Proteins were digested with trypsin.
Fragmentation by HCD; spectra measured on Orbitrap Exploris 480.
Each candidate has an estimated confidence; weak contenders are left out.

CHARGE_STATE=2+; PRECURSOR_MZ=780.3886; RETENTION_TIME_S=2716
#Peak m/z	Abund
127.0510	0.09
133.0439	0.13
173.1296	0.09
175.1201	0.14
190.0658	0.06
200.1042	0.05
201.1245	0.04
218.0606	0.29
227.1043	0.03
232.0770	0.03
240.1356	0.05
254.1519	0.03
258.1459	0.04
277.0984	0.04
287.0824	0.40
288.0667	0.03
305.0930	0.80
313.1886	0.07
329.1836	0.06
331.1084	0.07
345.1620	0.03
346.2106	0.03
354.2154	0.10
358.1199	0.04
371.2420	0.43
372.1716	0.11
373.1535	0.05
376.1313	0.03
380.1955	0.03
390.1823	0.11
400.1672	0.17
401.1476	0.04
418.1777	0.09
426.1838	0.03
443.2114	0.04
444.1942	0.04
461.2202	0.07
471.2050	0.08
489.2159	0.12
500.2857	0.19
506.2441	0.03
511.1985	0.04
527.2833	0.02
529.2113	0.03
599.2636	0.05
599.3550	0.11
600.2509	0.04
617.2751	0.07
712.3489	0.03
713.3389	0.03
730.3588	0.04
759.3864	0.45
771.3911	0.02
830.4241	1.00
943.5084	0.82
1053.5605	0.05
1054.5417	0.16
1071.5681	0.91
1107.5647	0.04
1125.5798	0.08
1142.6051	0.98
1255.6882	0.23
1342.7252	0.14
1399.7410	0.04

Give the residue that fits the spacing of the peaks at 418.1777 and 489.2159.
Gap of 71.0382 observed, consistent with residue mass 71.0371 for alanine (A).

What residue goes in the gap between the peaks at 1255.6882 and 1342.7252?
The gap amounts to 87.0370; the matching residue is serine (S) at residue mass 87.0320.

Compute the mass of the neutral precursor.
1558.763 Da; that is (m/z − 1.00728) times 2.

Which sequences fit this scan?
C(cam)GSLAQLAC(cam)VEPVR
Conf.: 0.99
Alternative assignments: n/a

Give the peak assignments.
y1 175.1201; y3 371.2420; y4 500.2857; y5 599.3550; y6 759.3864; y7 830.4241; y8 943.5084; y9 1071.5681; y10 1142.6051; y11 1255.6882; y12 1342.7252; y13 1399.7410; b2 218.0606; b3 305.0930; b4 418.1777; b5 489.2159; b6 617.2751; b7 730.3588; y3-NH3 354.2154; y9-H2O 1053.5605; y9-NH3 1054.5417; y9-H2O++ 527.2833; y10-NH3 1125.5798; b3-H2O 287.0824; b4-H2O 400.1672; b5-H2O 471.2050; b6-H2O 599.2636; b6-NH3 600.2509; b7-H2O 712.3489; b7-NH3 713.3389; a1 133.0439; a2 190.0658; a3 277.0984; a4 390.1823; a5 461.2202; prec-H2O++ 771.3911; int(SL-CO) 173.1296; int(AQ) 200.1042; int(SL) 201.1245; int(EP) 227.1043; int(AC(cam)) 232.0770; int(GSL-H2O) 240.1356; int(GSL) 258.1459; int(LAQ) 313.1886; int(GSLA) 329.1836; int(LAC(cam)) 345.1620

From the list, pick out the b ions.
b2, b3, b4, b5, b6 and b7.